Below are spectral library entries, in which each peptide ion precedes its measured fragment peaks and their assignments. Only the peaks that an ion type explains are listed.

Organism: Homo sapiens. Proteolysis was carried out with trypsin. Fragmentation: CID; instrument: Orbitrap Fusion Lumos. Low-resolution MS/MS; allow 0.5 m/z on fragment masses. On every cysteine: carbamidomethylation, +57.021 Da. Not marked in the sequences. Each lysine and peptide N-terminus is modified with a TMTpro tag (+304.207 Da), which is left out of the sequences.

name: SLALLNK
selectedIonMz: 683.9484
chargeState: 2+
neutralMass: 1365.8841
mz: [392.3,451.2,487.2,505.2,565.3,576.2,577.1,675.1,678.3,689.2,791.4,792.4,802.4,862.5,916.4,917.5,975.4,976.3]
h: [318,356,123,373,779,855,93,999,479,218,568,73,717,374,206,60,198,78]
ion: ["b1+","y1+","b2-H2O+","b2+","y2+","b3+","b3+ iso1","precursor-H2O++","y3+","b4+","y4+","y4+ iso1","b5+","y5+","b6+","b6+ iso1","y6+","y6+ iso1"]
Probability correct: 99%

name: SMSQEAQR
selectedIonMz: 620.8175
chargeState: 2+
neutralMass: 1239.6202
mz: [374.2,392.1,523.1,610.1,611.8,718.2,738.3,867.3,938.3,1066.4]
h: [419,162,209,183,999,103,101,640,201,240]
ion: ["y3+","b1+","b2+","b3+","precursor-H2O++","y6+","b4+","b5+","b6+","b7+"]
Probability correct: 99%